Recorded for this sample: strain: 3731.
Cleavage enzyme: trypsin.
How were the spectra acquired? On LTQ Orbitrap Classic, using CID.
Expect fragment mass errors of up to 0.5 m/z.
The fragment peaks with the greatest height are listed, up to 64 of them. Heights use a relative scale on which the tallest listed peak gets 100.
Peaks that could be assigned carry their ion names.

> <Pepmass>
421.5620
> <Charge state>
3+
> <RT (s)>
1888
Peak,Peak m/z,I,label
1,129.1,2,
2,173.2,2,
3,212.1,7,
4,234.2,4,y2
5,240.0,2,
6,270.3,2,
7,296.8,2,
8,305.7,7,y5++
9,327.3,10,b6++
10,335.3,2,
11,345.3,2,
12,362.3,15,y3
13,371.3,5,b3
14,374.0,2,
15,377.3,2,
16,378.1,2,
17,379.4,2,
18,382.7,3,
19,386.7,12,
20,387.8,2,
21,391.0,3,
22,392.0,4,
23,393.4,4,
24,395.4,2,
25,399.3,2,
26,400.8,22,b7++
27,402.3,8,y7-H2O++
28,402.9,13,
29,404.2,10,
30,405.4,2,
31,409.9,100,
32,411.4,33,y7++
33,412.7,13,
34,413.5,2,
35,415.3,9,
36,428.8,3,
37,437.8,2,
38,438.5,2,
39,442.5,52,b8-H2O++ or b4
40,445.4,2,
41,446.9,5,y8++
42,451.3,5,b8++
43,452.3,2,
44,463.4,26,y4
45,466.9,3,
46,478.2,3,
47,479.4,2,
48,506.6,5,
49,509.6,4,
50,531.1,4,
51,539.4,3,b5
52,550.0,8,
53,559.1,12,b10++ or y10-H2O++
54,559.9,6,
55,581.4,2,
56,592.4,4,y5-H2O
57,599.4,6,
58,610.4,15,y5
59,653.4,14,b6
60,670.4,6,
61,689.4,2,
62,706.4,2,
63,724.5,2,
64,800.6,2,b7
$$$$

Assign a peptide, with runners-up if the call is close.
{"KELAPNFTQSK": "near certain"}

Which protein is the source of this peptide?
Small ribosomal subunit protein uS3 (rpsC, Q8A482), residues 210 to 220.

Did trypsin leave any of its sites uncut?
1 altogether: after K1.

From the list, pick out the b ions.
b3, b5, b6, b7 and b8.

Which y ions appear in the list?
y2, y3, y4, y5, y7 and y8.